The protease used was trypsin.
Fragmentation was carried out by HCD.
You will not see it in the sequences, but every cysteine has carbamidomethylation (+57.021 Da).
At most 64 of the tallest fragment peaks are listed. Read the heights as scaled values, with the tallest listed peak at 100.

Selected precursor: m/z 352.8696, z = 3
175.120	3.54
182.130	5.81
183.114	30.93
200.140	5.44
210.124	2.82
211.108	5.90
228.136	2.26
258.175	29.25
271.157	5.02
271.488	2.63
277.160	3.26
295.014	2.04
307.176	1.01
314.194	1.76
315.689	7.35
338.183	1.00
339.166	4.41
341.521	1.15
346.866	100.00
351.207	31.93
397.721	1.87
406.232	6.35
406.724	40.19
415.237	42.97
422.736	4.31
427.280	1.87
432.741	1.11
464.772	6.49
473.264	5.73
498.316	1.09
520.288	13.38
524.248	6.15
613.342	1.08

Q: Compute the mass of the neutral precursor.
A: 1055.587 Da, where the mass equals 3 times (m/z − 1.00728).

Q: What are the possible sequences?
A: QVQADALRR (99%)

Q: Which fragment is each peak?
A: 175.120: y1, 200.140: a2, 210.124: b2-H2O, 211.108: b2-NH3, 228.136: b2, 258.175: y4++, 277.160: y7+++, 307.176: y5-NH3++, 314.194: y2-NH3, 315.689: y5++, 338.183: b3-H2O, 339.166: b3-NH3, 346.866: p-H2O+++, 351.207: y6++, 406.232: y7-H2O++, 406.724: y7-NH3++, 415.237: y7++, 427.280: y3-NH3, 432.741: b8-H2O++, 464.772: y8++, 498.316: y4-NH3, 524.248: b5-H2O, 613.342: y5-NH3